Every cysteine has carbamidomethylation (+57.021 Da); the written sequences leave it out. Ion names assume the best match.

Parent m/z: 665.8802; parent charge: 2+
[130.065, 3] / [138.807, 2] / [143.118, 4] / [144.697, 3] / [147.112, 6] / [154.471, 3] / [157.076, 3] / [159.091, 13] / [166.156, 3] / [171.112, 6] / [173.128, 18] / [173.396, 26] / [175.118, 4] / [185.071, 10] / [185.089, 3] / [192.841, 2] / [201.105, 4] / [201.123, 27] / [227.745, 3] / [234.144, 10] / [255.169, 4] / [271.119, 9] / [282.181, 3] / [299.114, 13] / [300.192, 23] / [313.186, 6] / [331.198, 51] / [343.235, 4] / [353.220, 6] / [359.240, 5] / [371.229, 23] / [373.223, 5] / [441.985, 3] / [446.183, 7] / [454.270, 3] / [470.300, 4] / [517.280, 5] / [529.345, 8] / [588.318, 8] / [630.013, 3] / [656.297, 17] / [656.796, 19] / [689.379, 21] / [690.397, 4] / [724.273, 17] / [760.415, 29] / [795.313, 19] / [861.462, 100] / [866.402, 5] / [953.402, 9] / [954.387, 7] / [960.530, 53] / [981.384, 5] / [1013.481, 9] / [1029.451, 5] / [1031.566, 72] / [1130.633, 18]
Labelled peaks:
mz,ion
175.118,y1
359.240,y3
529.345,y5
689.379,y6
760.415,y7
861.462,y8
960.530,y9
1031.566,y10
1130.633,y11
201.123,b2
300.192,b3
371.229,b4
470.300,b5
282.181,b3-H2O
353.220,b4-H2O
173.128,a2
343.235,a4
143.118,VA-CO internal
171.112,VA internal
Peptide matches:
- SLVAVTACGLAIR (99%)
Mods: only the fixed ones
Calculated monoisotopic mass: 1329.7439 Da
Bonds covered: 9 of 12
Protein: Ycf48-like protein (FEAC_01790, A0A0D8FZ06)
Protein positions: 303-315
Neutral mass: 1329.746 Da

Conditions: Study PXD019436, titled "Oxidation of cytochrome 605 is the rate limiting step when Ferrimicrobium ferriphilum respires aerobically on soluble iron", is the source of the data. This sample is of Ferrimicrobium acidiphilum DSM 19497 origin. Sample conditions: run type: fraction series; strain: DSM 19497; material: cells; fraction: basic reverse phase fraction 02. The digestion used trypsin. Instrument and fragmentation method: Orbitrap Fusion, HCD.